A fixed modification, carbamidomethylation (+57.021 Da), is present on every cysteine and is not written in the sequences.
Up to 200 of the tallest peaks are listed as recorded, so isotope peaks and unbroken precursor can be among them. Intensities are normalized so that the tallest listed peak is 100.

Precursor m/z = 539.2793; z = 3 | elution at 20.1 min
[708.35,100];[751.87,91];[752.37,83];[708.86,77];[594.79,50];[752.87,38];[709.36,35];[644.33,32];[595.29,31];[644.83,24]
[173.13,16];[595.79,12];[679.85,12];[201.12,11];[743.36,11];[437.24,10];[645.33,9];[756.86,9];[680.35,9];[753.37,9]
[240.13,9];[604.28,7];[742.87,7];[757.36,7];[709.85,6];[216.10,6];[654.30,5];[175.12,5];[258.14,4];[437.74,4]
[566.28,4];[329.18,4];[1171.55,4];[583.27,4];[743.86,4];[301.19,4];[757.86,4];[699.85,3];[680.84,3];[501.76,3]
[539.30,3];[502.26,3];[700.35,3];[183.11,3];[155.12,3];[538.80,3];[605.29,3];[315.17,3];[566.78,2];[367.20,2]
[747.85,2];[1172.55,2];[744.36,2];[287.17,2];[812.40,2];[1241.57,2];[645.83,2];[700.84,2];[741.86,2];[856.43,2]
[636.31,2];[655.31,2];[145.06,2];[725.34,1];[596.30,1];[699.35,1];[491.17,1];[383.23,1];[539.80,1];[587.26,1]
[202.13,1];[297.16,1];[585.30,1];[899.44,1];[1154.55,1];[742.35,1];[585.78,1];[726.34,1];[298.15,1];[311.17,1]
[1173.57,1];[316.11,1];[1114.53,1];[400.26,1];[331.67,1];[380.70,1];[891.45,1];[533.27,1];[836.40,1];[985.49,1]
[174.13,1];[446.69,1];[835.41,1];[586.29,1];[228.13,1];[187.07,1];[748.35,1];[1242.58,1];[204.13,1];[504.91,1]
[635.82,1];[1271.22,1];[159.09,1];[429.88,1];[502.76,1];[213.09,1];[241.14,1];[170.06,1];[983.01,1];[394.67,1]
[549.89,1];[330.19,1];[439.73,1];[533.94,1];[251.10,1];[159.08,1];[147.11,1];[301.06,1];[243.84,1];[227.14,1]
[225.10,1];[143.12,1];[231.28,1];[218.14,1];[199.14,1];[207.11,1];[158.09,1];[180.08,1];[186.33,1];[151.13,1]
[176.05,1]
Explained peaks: 175.12 y1, 604.28 y5, 380.70 y6++, 437.24 y7++, 501.76 y8++, 566.28 y9++, 594.79 y10++, 644.33 y11++, 679.85 y12++, 708.35 y13++, 751.87 y14++, 201.12 b2, 258.14 b3, 329.18 b4, 856.43 b9, 158.09 y1-NH3, 587.26 y5-NH3, 985.49 y8-NH3, 1114.53 y9-NH3, 1171.55 y10-NH3, 585.78 y10-H2O++, 635.82 y11-NH3++, 699.35 y13-H2O++, 742.87 y14-H2O++, 183.11 b2-H2O, 240.13 b3-H2O, 311.17 b4-H2O, 725.34 b8-H2O, 173.13 a2, 301.19 a4, 533.27 p-H2O+++, 145.06 int SG, 159.08 int GE-CO, 187.07 int GE, 216.10 int SGA, 228.13 int GAV, 315.17 int SGAV, 316.11 int GEE, 174.13 a2 isotope, 202.13 b2 isotope, 241.14 b3-H2O isotope, 330.19 b4 isotope, 437.74 y7++ isotope, 502.26 y8++ isotope, 502.76 y8++ 2nd isotope, 566.78 y9++ isotope, 586.29 y10-H2O++ isotope, 595.29 y10++ isotope, 595.79 y10++ 2nd isotope, 596.30 y10++ 3rd isotope, 605.29 y5 isotope, 644.83 y11++ isotope, 645.33 y11++ 2nd isotope, 645.83 y11++ 3rd isotope, 680.35 y12++ isotope, 708.86 y13++ isotope, 709.36 y13++ 2nd isotope, 709.85 y13++ 3rd isotope, 726.34 b8-H2O isotope, 743.36 y14-H2O++ isotope, 743.86 y14-H2O++ 2nd isotope, 744.36 y14-H2O++ 3rd isotope, 752.37 y14++ isotope, 752.87 y14++ 2nd isotope, 753.37 y14++ 3rd isotope, 1172.55 y10-NH3 isotope, 1173.57 y10-NH3 2nd isotope
Best hit: LSGAVGEEIRPSMNR
Chance of being right: 0.99
Other possibilities: none close
Chemical formula: C66H114N22O23S
Theoretical neutral mass: 1614.8148 Da
Error: +0.8 ppm
Explained intensity: 90%
Bonds covered: 11 of 14
Source protein: GRB2-related adapter protein 2 (GRAP2, O75791)
Location: 170-184
Organism: Homo sapiens
Residues the ladder does not order: P11-N14

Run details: The sample analysed here came from Homo sapiens. The sample: strain: HEK293T; material: virus-like particles; genotype: GAG-unrelated bait (control). Fragmentation used: HCD.